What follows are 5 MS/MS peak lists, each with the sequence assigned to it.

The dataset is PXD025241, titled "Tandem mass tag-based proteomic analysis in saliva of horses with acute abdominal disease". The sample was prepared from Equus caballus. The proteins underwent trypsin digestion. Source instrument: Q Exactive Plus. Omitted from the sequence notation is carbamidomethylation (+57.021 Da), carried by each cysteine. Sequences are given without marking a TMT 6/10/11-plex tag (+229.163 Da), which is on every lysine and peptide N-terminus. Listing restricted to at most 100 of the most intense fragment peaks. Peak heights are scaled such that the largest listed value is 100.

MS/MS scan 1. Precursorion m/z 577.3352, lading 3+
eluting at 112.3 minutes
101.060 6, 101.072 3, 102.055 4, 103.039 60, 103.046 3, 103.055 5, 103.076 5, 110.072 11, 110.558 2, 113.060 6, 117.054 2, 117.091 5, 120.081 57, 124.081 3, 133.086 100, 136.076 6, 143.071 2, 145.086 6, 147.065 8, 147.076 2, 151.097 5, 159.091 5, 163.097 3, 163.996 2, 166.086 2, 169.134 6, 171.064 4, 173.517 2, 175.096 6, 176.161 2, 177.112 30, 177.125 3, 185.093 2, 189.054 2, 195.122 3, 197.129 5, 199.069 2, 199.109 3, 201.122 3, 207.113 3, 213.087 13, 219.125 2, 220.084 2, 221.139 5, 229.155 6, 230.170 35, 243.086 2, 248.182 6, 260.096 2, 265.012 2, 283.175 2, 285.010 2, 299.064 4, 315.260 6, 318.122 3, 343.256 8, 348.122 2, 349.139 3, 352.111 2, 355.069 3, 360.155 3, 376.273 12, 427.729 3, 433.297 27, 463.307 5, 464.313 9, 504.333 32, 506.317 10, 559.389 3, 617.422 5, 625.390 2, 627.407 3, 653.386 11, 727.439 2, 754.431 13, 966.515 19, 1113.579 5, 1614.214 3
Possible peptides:
- IYFTPDFLAGK	high, 99%
Monoisotopic mass: 1728.9856 Da
Precursor mass error: -1.1 ppm
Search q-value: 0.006
Peak annotations: imm(F) at 120.081; cleaved tag at 230.170; y3 at 504.333; y2 at 433.297; b6 at 966.515; b4 at 754.431; y1 at 376.273; b3 at 653.386; b2 at 506.317; b1 at 343.256; imm(Y) at 136.076; a1 at 315.260; b7 at 1113.579; y4 at 617.422; int PDF at 360.155; a3 at 625.390

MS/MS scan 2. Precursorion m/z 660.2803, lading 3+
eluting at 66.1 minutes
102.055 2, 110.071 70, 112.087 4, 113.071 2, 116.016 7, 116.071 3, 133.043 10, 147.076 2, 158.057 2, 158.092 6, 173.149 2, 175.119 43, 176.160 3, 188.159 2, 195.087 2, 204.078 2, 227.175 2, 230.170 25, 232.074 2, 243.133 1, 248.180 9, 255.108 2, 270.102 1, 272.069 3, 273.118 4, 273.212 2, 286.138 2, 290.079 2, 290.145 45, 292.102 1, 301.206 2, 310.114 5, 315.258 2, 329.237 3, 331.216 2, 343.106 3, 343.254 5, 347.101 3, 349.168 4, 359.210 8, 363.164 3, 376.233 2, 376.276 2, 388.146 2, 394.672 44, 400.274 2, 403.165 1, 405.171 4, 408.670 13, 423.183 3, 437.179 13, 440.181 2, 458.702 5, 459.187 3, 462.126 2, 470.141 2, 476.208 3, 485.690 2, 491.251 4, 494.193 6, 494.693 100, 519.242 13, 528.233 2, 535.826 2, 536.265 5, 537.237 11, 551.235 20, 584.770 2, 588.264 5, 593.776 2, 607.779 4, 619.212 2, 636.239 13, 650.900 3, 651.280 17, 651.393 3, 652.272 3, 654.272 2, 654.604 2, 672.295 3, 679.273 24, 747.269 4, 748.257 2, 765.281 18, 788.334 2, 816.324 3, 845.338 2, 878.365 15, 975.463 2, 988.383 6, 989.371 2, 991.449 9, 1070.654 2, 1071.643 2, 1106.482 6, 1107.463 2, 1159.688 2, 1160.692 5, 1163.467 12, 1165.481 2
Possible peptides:
- ECCHGDLLECADDR	high, 99%
Monoisotopic mass: 1977.8182 Da
Precursor mass error: +0.4 ppm
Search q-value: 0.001
Peak annotations: b6++ at 494.693; imm(H) at 110.071; y2 at 290.145; y1 at 175.119; cleaved tag at 230.170; b3 at 679.273; b7++ at 551.235; y6 at 765.281; a3 at 651.280; y7 at 878.365; y5 at 636.239; b4++ at 408.670; b2 at 519.242; b5++ at 437.179; imm(C(cam)) at 133.043; y8 at 991.449; b1 at 359.210; b6 at 988.383; y9 at 1106.482; y1-NH3 at 158.092; int HGD at 310.114; y2-NH3 at 273.118; a2 at 491.251; b8++ at 607.779; y6-H2O at 747.269; y3 at 405.171; imm(R-NH3) at 112.087; b9++ at 672.295; y4 at 476.208; int EC-H2O at 272.069; int CAD at 347.101; b4 at 816.324; b12++ at 845.338; y5-NH3 at 619.212; int GDL at 286.138; y3-NH3 at 388.146; p-NH3+++ at 654.604; int CA at 232.074; a1 at 331.216; int HG at 195.087; imm(E) at 102.055; int CADD at 462.126; int CA-CO at 204.078; p-H2O+++ at 654.272; int EC at 290.079; b6-H2O++ at 485.690; a4 at 788.334; int CHGD at 470.141; int LL at 227.175; y6-NH3 at 748.257; int LE at 243.133; int LEC at 403.165

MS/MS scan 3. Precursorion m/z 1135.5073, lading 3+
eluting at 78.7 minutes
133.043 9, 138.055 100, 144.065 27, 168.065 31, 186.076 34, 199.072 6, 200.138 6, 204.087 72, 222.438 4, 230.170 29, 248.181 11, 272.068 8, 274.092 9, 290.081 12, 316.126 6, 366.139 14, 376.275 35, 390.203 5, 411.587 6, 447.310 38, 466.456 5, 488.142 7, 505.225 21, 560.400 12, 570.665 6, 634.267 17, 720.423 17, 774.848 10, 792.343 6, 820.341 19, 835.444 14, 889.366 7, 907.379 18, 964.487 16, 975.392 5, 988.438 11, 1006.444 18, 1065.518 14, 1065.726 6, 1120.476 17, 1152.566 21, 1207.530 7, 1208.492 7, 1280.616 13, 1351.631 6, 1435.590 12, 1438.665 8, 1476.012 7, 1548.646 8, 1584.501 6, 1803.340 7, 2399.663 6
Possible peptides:
- CDEWSVNSGGNIECESAQSTEDCIAK	high, 99%
Monoisotopic mass: 3403.5008 Da
Precursor mass error: -0.2 ppm
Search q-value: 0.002
Peak annotations: y2 at 447.310; y1 at 376.275; cleaved tag at 230.170; y8 at 1152.566; b2 at 505.225; b4 at 820.341; b6 at 1006.444; b5 at 907.379; b3 at 634.267; b7 at 1120.476; y4 at 720.423; y6 at 964.487; y5 at 835.444; y7 at 1065.518; y9 at 1280.616; b11 at 1435.590; y3 at 560.400; b6-H2O at 988.438; imm(C(cam)) at 133.043; b5-H2O at 889.366; b8 at 1207.530; b1 at 390.203

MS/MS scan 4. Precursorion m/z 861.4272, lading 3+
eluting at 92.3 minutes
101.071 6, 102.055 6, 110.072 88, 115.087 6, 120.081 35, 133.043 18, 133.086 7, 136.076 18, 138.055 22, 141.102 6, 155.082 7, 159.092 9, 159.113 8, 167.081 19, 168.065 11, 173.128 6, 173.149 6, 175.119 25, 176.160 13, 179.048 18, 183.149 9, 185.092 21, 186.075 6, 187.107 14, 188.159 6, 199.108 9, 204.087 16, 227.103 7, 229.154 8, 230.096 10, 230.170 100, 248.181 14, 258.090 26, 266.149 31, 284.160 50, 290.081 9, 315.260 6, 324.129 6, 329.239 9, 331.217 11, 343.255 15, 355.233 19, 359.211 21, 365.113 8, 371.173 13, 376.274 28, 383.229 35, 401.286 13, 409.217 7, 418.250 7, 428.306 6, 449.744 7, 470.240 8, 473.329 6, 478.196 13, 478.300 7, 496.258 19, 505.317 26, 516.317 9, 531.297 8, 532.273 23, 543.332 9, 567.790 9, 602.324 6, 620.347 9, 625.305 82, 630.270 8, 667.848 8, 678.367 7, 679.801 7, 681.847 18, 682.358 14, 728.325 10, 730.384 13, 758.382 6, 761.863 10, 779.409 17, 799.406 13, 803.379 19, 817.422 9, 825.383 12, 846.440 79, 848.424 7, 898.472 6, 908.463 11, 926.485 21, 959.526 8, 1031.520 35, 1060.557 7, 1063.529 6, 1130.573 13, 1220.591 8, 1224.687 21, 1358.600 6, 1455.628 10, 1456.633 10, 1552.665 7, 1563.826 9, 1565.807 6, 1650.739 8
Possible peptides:
- AETFTFHADICTLPEDEK	fairly high, 90%
Monoisotopic mass: 2581.2776 Da
Precursor mass error: -6.9 ppm
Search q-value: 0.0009
Peak annotations: cleaved tag at 230.170; imm(H) at 110.072; b9++ at 625.305; y5 at 846.440; imm(F) at 120.081; y1 at 376.274; y2 at 505.317; b7++ at 532.273; b6 at 926.485; b12-H2O++ at 803.379; imm(C(cam)) at 133.043; b10++ at 681.847; b5 at 779.409; b6-H2O at 908.463; b11++ at 761.863; b8++ at 567.790; y3 at 620.347; y6 at 959.526; b3 at 531.297; y8 at 1220.591; y7 at 1060.557; b4 at 678.367; y3-H2O at 602.324; imm(E) at 102.055; int HAD at 324.129; b7 at 1063.529

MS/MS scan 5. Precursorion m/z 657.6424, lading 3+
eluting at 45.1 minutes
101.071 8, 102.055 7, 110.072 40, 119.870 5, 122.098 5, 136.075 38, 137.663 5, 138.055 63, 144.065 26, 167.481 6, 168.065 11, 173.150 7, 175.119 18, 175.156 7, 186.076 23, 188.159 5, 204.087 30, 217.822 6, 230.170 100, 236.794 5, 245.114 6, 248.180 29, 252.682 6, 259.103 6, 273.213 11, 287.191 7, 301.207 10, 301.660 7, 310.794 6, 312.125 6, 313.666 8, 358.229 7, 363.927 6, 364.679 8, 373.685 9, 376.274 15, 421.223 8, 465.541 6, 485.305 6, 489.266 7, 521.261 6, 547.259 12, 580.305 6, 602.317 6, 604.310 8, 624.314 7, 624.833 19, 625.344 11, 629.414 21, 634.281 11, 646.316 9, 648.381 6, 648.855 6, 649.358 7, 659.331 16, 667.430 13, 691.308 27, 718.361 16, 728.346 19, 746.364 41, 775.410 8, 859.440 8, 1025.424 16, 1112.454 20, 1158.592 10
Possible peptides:
- GGSGGGGSISGGGYGSGGGSGGR	fairly high, 90%
Monoisotopic mass: 1969.9041 Da
Precursor mass error: +0.6 ppm
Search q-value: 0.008
Peak annotations: cleaved tag at 230.170; b8 at 746.364; imm(Y) at 136.075; y9 at 691.308; y14 at 1112.454; b8-H2O at 728.346; y1 at 175.119; b7 at 659.331; y13 at 1025.424; y7 at 547.259; y8 at 634.281; b9 at 859.440; b1 at 287.191; int GSGG at 259.103; b6 at 602.317